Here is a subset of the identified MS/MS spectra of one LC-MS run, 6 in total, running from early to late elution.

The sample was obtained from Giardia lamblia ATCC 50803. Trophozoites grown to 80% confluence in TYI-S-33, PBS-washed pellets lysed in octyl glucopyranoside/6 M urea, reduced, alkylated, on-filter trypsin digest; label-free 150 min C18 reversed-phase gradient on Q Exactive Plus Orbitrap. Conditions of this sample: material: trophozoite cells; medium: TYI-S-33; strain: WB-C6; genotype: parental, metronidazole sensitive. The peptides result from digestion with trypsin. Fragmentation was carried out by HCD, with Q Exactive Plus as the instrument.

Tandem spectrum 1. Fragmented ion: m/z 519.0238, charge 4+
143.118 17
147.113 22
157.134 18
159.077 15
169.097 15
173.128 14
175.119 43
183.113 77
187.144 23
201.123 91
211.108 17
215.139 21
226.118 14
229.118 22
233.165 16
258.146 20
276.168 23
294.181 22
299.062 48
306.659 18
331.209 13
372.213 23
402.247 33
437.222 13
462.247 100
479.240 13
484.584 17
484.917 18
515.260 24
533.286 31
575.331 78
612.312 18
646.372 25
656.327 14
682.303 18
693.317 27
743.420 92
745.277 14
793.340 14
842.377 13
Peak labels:
m/z 175.119: y1
m/z 276.168: y2
m/z 462.247: y3
m/z 575.331: y4
m/z 646.372: y5
m/z 743.420: y6
m/z 372.213: y6++
m/z 229.118: b2
m/z 211.108: b2-H2O
m/z 842.377: b7-H2O
m/z 656.327: b11-H2O++
m/z 201.123: a2
m/z 169.097: int. PA
m/z 226.118: int. QP
Call: EVEVHEHVNKQPAIWTR with an M+1 precursor
Confidence in the match: good
Other candidates: none

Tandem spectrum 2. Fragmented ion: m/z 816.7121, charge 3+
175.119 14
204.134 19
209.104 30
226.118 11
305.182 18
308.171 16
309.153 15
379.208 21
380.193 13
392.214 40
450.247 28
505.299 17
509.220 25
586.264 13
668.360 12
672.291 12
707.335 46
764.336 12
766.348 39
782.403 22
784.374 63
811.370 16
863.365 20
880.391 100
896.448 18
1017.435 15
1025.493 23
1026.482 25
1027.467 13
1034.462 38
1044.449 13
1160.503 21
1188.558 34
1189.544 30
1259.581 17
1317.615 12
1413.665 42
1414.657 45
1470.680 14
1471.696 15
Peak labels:
m/z 204.134: y2
m/z 305.182: y3
m/z 392.214: y4
m/z 505.299: y5
m/z 668.360: y6
m/z 782.403: y7
m/z 896.448: y8
m/z 1025.493: y9
m/z 1413.665: y13
m/z 707.335: y13++
m/z 1470.680: y14
m/z 784.374: y15++
m/z 209.104: b2
m/z 308.171: b3
m/z 379.208: b4
m/z 450.247: b5
m/z 766.348: b8
m/z 880.391: b9
m/z 1034.462: b11
m/z 1259.581: b14
m/z 863.365: b9-NH3
m/z 1017.435: b11-NH3
m/z 509.220: b11-NH3++
m/z 586.264: b13-NH3++
m/z 226.118: int. PGA
m/z 309.153: int. PGPG
m/z 380.193: int. PGPGA
m/z 1414.657: y13 13C
m/z 1471.696: y14 13C
Call: HAVAASNDNPGPGAYENNYLSTGK with an M+1 precursor
Confidence in the match: firm
Other candidates: none

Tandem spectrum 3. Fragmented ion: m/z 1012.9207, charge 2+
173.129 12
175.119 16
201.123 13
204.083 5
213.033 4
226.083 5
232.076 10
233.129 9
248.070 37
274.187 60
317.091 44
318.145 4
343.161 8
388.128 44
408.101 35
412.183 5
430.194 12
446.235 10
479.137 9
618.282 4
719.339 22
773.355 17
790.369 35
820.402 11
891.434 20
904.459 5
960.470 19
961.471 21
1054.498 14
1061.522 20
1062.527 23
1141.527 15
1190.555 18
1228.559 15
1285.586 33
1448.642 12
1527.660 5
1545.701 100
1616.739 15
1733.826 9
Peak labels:
m/z 175.119: y1
m/z 274.187: y2
m/z 446.235: y4
m/z 820.402: y7
m/z 891.434: y8
m/z 1054.498: y9
m/z 1141.527: y10
m/z 1228.559: y11
m/z 1285.586: y12
m/z 1448.642: y13
m/z 1545.701: y14
m/z 773.355: y14++
m/z 1616.739: y15
m/z 248.070: b2
m/z 408.101: b3
m/z 479.137: b4
m/z 232.076: int. C[Carbamidomethyl]A
m/z 318.145: int. PYG
Call: SC[Carbamidomethyl]C[Carbamidomethyl]APYGSSYATC[Carbamidomethyl]LGDVR with an M+1 precursor
Confidence in the match: firm
Other candidates: none

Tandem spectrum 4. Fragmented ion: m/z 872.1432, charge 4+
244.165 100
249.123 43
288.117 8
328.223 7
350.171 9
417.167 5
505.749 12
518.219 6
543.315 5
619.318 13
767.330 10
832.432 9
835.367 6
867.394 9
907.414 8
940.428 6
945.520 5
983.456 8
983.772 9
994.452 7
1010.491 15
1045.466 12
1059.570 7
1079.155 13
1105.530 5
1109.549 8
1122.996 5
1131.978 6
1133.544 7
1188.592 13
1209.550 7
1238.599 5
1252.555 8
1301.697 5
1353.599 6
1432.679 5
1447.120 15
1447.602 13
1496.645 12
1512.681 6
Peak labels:
m/z 244.165: y2
m/z 543.315: y5
m/z 1010.491: y9
m/z 505.749: y9++
m/z 1109.549: y10
m/z 619.318: y12++
m/z 1512.681: y14
m/z 1122.996: y20++
m/z 1252.555: y23++
m/z 835.367: y23+++
m/z 940.428: y26+++
m/z 983.456: y27+++
m/z 1045.466: y29+++
m/z 1079.155: y30+++
m/z 249.123: b2
m/z 350.171: b3
m/z 518.219: b5-H2O
m/z 867.394: precursor-NH3++++
m/z 288.117: int. TGE
Call: TFTGEETTLSGDHGFMFIC[Carbamidomethyl]DGAVHNTDEAVPK with an M+2 precursor
Confidence in the match: good
Other candidates: none

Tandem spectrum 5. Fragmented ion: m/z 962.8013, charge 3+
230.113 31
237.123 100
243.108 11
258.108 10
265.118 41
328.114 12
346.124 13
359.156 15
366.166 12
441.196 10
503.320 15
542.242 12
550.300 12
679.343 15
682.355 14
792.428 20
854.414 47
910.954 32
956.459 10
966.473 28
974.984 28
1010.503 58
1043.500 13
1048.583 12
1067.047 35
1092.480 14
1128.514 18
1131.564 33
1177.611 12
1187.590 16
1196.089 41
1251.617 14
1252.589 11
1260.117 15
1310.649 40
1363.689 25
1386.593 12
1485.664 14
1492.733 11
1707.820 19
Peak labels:
m/z 550.300: y4
m/z 679.343: y5
m/z 792.428: y6
m/z 1048.583: y8
m/z 1177.611: y9
m/z 1363.689: y11
m/z 682.355: y11++
m/z 1492.733: y12
m/z 1707.820: y14
m/z 854.414: y14++
m/z 910.954: y15++
m/z 974.984: y16++
m/z 1010.503: y17++
m/z 1067.047: y18++
m/z 1131.564: y19++
m/z 1196.089: y20++
m/z 1260.117: y21++
m/z 1310.649: y22++
m/z 265.118: b2
m/z 366.166: b3
m/z 966.473: y16-NH3++
m/z 1187.590: y20-NH3++
m/z 1251.617: y21-NH3++
m/z 237.123: a2
m/z 956.459: precursor-NH3+++
m/z 230.113: int. TQ
m/z 258.108: int. QE
m/z 359.156: int. TQE
Call: TYTQEELAQLSQEGEEQKLEEFVR with an M+2 precursor
Confidence in the match: firm
Other candidates: none

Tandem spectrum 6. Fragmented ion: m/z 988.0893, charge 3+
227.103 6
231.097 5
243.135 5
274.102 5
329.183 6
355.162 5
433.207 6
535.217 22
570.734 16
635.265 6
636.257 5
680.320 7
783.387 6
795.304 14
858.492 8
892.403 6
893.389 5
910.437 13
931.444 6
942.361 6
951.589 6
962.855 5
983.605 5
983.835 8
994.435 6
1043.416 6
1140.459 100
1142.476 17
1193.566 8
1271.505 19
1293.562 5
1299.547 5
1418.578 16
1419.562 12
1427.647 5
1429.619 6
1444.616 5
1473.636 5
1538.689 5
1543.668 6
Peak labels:
m/z 433.207: y3
m/z 635.265: y5
m/z 795.304: y6
m/z 942.361: y7
m/z 1043.416: y8
m/z 1140.459: y9
m/z 570.734: y9++
m/z 1271.505: y10
m/z 636.257: y10++
m/z 1418.578: y11
m/z 535.217: b5
m/z 1444.616: b14
m/z 1543.668: b15
m/z 227.103: int. PE
m/z 231.097: int. TE
m/z 355.162: int. EPAG
Call: FDNSAPEPAGEVTEVFMPTFC[Carbamidomethyl]SDEER with an M+1 precursor
Confidence in the match: good
Other candidates: none